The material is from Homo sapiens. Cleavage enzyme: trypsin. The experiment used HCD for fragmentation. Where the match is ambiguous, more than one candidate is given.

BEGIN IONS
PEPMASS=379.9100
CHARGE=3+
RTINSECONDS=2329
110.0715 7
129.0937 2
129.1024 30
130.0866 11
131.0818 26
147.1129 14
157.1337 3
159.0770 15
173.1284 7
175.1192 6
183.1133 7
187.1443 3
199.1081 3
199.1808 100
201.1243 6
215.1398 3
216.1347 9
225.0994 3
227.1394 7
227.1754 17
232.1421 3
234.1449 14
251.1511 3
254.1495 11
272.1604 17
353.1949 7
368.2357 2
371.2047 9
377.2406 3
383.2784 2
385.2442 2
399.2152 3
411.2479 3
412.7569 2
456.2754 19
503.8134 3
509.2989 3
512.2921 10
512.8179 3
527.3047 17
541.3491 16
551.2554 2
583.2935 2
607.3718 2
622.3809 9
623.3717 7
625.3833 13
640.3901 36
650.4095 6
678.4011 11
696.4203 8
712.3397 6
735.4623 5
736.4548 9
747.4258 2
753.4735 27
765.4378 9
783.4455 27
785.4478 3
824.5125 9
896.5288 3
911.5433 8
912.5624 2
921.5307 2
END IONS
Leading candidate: LLSALIRHSK 99%
Monoisotopic mass: 1136.7030 Da
Precursor error: +4.6 ppm
Intensity explained: 72%
Bonds covered: 9 of 9
Protein match: Rap1 GTPase-GDP dissociation stimulator 1 (RAP1GDS1, P52306)
Position in protein: 469-478
Species: Homo sapiens
Neutral mass: 1136.708 Da
Peak assignments:
- 199.1808: a2
- 640.3901: y5
- 129.1024: y1-H2O
- 753.4735: y6
- 131.0818: SA-CO internal
- 456.2754: y8^2
- 527.3047: y4
- 227.1754: b2
- 272.1604: LSA internal
- 159.0770: SA internal
- 234.1449: y2
- 147.1129: y1
- 130.0866: y1-NH3
- 254.1495: LSA-H2O internal
- 824.5125: y7
- 622.3809: y5-H2O
- 371.2047: y3
- 216.1347: y2-H2O
- 911.5433: y8
- 110.0715: imm. H
- 173.1284: LS-CO internal
- 183.1133: LS-H2O internal
- 353.1949: y3-H2O
- 201.1243: LS internal
- 735.4623: y6-H2O
- 512.8179: y9^2
- 503.8134: y9-H2O^2
- 509.2989: y4-H2O
- 377.2406: y6^2
- 225.0994: HS internal
- 412.7569: y7^2
- 368.2357: y6-H2O^2
- 383.2784: LIR internal
- 385.2442: b4